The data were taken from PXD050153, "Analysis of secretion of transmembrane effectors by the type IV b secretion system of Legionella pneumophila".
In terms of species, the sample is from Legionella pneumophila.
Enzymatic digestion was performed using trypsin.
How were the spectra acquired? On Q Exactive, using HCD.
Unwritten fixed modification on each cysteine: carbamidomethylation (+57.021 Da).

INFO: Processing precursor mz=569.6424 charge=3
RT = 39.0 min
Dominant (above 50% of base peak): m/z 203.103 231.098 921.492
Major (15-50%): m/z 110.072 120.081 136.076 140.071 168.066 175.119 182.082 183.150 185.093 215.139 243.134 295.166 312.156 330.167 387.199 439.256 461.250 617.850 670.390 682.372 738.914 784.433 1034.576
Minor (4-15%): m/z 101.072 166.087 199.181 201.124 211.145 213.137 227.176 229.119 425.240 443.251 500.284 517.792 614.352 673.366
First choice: TEIESLIHNGLLPDR (0.99)
Chemical formula: C74H123N21O25
Calculated monoisotopic mass: 1705.8999 Da
Precursor error: +3.2 ppm
Bond coverage: 10 of 14
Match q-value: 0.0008
Order taken from the database: T1-E2, S5-L6, G10-L11, P13-D14
Ion assignments: 203.103 is a2 | 231.098 is b2 | 921.492 is y8 | 784.433 is y7 | 387.199 is y3 | 175.119 is y1 | 461.250 is y8^2 | 738.914 is y13^2 | 670.390 is y6 | 110.072 is immonium H | 617.850 is y11^2 | 330.167 is int IES | 682.372 is y12^2 | 215.139 is int EI-CO | 439.256 is int LLPD | 183.150 is int LP-CO | 243.134 is int EI | 312.156 is int IES-H2O | 1034.576 is y9 | 500.284 is y4 | 673.366 is y12-H2O^2 | 199.181 is int LI-CO | 201.124 is int SL | 211.145 is int LP | 443.251 is int IESL | 517.792 is y9^2 | 227.176 is int LI